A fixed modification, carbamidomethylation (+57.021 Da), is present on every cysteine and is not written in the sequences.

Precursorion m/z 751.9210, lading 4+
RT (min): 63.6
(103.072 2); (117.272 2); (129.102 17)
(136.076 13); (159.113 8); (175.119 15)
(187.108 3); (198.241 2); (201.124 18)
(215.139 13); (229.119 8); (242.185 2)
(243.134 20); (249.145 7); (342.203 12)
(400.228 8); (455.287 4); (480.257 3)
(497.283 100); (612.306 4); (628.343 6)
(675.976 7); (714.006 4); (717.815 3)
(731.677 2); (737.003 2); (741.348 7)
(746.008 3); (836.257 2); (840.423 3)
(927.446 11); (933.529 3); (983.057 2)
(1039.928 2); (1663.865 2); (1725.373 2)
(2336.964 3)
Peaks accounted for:
175.119  y1 +R
400.228  y3 +PQ
497.283  y4 +P
249.145  y4++
612.306  y5 +D
741.348  y6 +E
840.423  y7 +V
927.446  y8 +S
243.134  b2 +IE
342.203  b3 +V
455.287  b4 +I
933.529  b18++
983.057  b19++ +V
480.257  y4-NH3
215.139  a2
159.113  internal SV-CO
187.108  internal SV
201.124  internal LS
229.119  internal EV
242.185  internal IK
Hits:
1. IEVIKPGDLGVDLTSKLSVISVEDPPQR	fairly confident, 90%
Mods: none
Formula: C133H226N34O44
Precursor mass error: +1.9 ppm
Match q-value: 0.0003
Protein: Electron transfer flavoprotein subunit beta (ETFB, P38117)
Organism: Homo sapiens
Observed mass: 3003.655 Da

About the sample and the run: The material is from Homo sapiens. Biopsies homogenised in RIPA with inhibitors; pools of five per outcome separated by SDS-PAGE, lanes cut into horizontal slices, in-gel reduction, alkylation and trypsin digestion; nano-UHPLC-MS/MS on Q Exactive HF, label-free. Conditions of this sample: run type: fraction series; material: kidney cortex biopsy, pooled; fraction: gel slice 18. The peptides come from proteins digested with trypsin. Acquisition instrument: Q Exactive HF.